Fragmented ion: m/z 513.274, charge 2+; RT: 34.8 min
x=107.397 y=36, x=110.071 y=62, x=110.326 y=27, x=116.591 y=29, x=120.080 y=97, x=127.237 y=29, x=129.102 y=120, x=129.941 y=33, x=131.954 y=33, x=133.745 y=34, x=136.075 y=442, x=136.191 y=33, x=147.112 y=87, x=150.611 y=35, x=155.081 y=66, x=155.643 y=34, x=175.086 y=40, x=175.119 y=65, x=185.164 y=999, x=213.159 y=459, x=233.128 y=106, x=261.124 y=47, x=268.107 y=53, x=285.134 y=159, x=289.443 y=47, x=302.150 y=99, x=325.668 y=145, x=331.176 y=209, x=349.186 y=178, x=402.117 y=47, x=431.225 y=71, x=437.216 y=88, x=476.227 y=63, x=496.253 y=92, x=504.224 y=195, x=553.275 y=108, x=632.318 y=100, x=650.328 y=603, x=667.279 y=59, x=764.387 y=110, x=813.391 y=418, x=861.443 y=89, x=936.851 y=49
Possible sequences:
1. IVYPGFW[Oxidation]K (0.90)
Share of listed intensity explained: 76% | Bond coverage: 6 of 7 | Source protein: RagB/SusD domain protein (Fjoh_3881, A5FD24) | Location: 463-470 | Measured neutral mass: 1024.533 Da
Peak identities: [(147.112, "y1 +K"), (349.186, "y2 +W[Oxidation]"), (496.253, "y3 +F"), (553.275, "y4 +G"), (650.328, "y5 +P"), (325.668, "y5²⁺"), (813.391, "y6 +Y"), (213.159, "b2 +IV"), (129.102, "y1-H2O"), (331.176, "y2-H2O"), (185.164, "a2"), (155.081, "internal PG"), (233.128, "internal YP-CO"), (261.124, "internal YP"), (302.150, "internal PGF"), (504.224, "internal PGFW[Oxidation]"), (120.080, "immonium F"), (136.075, "immonium Y")]

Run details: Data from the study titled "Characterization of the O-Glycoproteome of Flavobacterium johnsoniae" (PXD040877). Material from Flavobacterium johnsoniae UW101 was analysed. The sample: strain: UW101; extract: SDS-PAGE gel bands, trypsin digest. Enzymatic digestion was performed using trypsin. The mass spectrometer was Orbitrap Fusion Lumos.